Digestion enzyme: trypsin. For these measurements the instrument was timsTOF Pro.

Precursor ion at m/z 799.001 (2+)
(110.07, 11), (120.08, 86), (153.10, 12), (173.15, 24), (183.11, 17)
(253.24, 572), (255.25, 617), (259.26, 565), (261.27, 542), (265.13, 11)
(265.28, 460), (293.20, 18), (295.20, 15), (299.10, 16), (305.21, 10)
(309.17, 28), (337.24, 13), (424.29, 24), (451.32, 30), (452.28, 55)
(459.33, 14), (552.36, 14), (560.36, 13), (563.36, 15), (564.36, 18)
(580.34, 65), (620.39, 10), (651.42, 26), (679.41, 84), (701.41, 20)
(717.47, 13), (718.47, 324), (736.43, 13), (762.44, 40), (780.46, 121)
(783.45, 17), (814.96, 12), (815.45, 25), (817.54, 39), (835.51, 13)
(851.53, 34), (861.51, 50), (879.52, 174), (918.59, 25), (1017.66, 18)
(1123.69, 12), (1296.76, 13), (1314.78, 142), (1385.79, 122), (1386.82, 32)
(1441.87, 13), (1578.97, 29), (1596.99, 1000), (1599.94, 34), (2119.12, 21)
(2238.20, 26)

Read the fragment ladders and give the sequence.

The neutral mass calculated from the precursor m/z 799.001 and charge 2+ is 1595.987 Da.

The y series goes from the C-terminus, and its starting value is water plus a proton (19.018):
y1 451.32: +432.30 = K(+304.21)
y? 718.47: +267.15 = an open gap
y? 817.54: +99.07 = V
y? 918.59: +101.05 = T
y? 1017.66: +99.07 = V
From the end of the y ladder to the whole peptide (MH+): 579.33 = possibly F + Q, after taking off the terminal +304.21

b-ion ladder, read starting at the N-terminus, from a single proton (1.007):
b1 452.28: +451.27 = F with the terminal +304.21
b2 580.34: +128.06 = Q
b3 679.41: +99.07 = V
b4 780.46: +101.05 = T
b5 879.52: +99.06 = V

Combined: [TMTpro]-FQVTV[267.15 Da]K[TMTpro]. These steps give only the mass of each gap.

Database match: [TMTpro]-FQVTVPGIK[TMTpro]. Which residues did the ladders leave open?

PGI weighs 267.158, for the gap of 267.15.
The whole peptide comes to 1595.990 Da, against 1595.987 measured.

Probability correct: 99%
Matched peaks: 1596.99 [p], 718.47 [y4], 879.52 [b5], 780.46 [b4], 120.08 [immonium F], 679.41 [b3], 580.34 [b2], 452.28 [b1], 861.51 [b5-H2O], 762.44 [b4-H2O], 817.54 [y5], 851.53 [a5], 451.32 [y1], 651.42 [a3], 918.59 [y6], 424.29 [a1], 564.36 [y8-H2O^2+], 1017.66 [y7], 305.21 [whole tag]